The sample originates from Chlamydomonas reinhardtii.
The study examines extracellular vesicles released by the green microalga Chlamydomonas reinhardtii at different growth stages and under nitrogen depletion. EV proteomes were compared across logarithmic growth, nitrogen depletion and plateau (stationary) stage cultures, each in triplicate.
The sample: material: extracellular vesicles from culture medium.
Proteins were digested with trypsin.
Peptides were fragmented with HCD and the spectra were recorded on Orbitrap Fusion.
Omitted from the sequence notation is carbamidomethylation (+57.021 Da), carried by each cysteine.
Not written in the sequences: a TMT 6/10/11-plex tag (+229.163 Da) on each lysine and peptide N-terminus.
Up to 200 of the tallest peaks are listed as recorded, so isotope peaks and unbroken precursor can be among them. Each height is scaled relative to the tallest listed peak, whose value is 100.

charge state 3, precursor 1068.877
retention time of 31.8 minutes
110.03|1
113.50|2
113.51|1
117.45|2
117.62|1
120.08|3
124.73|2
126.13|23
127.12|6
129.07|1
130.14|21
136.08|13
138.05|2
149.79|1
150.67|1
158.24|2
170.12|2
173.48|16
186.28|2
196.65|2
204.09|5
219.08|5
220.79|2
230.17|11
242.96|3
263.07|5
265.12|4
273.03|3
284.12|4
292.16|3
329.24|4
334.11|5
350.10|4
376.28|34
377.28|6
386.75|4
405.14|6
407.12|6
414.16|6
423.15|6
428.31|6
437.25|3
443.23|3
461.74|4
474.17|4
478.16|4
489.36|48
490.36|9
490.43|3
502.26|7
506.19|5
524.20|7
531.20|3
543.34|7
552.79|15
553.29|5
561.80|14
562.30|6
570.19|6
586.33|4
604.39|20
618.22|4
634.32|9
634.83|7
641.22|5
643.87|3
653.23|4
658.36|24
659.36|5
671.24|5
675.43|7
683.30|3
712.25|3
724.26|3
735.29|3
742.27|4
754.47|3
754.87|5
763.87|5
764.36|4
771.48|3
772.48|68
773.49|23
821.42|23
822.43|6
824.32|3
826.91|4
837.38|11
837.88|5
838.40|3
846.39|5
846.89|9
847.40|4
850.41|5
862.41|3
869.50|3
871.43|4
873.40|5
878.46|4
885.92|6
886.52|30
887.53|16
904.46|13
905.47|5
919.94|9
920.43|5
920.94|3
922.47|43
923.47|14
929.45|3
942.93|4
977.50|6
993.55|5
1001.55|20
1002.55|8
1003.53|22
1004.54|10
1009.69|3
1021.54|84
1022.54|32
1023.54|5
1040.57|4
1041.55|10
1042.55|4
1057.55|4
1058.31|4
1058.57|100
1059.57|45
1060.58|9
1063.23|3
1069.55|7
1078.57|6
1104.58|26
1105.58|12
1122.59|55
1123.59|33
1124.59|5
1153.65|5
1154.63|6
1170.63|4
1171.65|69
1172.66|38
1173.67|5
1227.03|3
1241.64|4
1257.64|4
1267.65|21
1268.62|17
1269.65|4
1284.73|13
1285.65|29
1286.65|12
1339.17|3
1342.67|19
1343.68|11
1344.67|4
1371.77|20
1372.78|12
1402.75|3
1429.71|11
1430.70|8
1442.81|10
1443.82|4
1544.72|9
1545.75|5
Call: VVDDYTVTYGSDM[+15.9949]AASIIGDNPADLK (99%)
Chemical formula: C134[13C]8H224N30[15N]2O49S
Calculated mass: 3203.5950 Da
Intensity explained: 75%
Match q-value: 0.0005
Organism: Chlamydomonas reinhardtii
Precursor neutral mass: 3203.609 Da
Annotation: 1058.57 = y8+, 1021.54 = b7+, 1171.65 = y9+, 772.48 = y5+, 1122.59 = b8+, 489.36 = y2+, 1059.57 = y8+ iso1, 922.47 = b6+, 1172.66 = y9+ iso1, 376.28 = y1+, 1123.59 = b8+ iso1, 1022.54 = b7+ iso1, 886.52 = y6+, 1285.65 = b9+, 1104.58 = b8-H2O+, 658.36 = b4+, 126.13 = tag reporter, 821.42 = b5+, 1003.53 = b7-H2O+, 1267.65 = b9-H2O+, 130.14 = tag reporter, 604.39 = y3+, 1001.55 = y7+, 1371.77 = y11+, 1342.67 = b10+, 887.53 = y6+ iso1, 923.47 = b6+ iso1, 1284.73 = y10+, 136.08 = immonium Y, 904.46 = b6-H2O+, 1372.78 = y11+ iso1, 1286.65 = b9+ iso1, 1105.58 = b8-H2O+ iso1, 1429.71 = b11+, 230.17 = cleaved tag, 1343.68 = b10+ iso1, 1004.54 = b7-H2O+ iso1, 1442.81 = y12+, 1041.55 = y8-NH3+, 1060.58 = y8+ iso2, 1544.72 = b12+, 490.36 = y2+ iso1, 1002.55 = y7+ iso1, 543.34 = b3+, 675.43 = y4+, 377.28 = y1+ iso1, 407.12 = internal GSDM[+15.9949], 428.31 = b2+, 423.15 = internal YGSD, 1154.63 = y9-NH3+, 405.14 = internal DM[+15.9949]AA, 127.12 = tag reporter, 263.07 = internal DM[+15.9949], 905.47 = b6-H2O+ iso1, 659.36 = b4+ iso1, 1023.54 = b7+ iso2, 993.55 = a7+, 334.11 = internal DM[+15.9949]A, 219.08 = internal M[+15.9949]A, 1124.59 = b8+ iso2, 1173.67 = y9+ iso2, 1153.65 = y9-H2O+, 386.75 = y5++, 329.24 = b1+, 1042.55 = y8-NH3+ iso1, 350.10 = internal SDM[+15.9949], 284.12 = internal PAD, 586.33 = y9++, 265.12 = internal YT, 1443.82 = y12+ iso1, 1040.57 = y8-H2O+, 754.47 = y5-H2O+, 869.50 = y6-NH3+